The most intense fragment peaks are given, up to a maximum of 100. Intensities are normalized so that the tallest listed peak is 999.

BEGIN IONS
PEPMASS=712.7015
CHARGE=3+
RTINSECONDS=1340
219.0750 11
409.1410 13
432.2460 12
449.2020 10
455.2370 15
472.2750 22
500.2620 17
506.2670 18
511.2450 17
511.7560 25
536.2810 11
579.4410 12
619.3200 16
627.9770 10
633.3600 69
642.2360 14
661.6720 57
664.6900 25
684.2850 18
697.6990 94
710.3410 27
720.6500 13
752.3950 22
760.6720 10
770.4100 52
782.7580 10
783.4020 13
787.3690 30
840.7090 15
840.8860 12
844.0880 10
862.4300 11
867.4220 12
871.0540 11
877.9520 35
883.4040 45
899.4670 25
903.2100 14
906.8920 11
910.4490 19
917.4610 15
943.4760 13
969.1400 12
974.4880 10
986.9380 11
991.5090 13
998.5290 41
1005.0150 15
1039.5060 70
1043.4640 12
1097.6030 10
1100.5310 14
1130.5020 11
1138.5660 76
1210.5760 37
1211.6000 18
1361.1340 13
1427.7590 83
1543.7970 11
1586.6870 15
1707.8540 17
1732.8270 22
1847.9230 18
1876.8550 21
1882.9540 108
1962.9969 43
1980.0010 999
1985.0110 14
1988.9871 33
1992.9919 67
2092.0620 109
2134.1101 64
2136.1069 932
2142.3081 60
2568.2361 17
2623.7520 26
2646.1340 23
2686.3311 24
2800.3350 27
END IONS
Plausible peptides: {"[Carbamidomethyl]-VPEARPNSMVVEHPEFLK": "25%", "VPEARPNSM[Carbamidomethyl]VVEHPEFLK": "5%"}
Peaks accounted for for the first candidate: 455.2370 (int(RPNS)), 511.2450 (b9-H2O 2+), 619.3200 (b11 2+), 633.3600 (y5), 752.3950 (y6-H2O), 770.4100 (y6), 899.4670 (y7), 998.5290 (y8), 1039.5060 (b9), 1097.6030 (y9), 1138.5660 (b10), 1211.6000 (y10-NH3), 1882.9540 (y16), 1962.9969 (y17-NH3), 1980.0010 (y17)

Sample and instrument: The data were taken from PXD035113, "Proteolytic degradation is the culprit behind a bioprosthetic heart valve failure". Sampled organism(s): Homo sapiens. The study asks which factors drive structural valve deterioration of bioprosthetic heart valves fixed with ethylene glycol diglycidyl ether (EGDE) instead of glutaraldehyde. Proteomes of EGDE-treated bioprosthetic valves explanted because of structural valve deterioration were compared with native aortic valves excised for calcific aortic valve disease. Enzyme: trypsin. Run on maXis.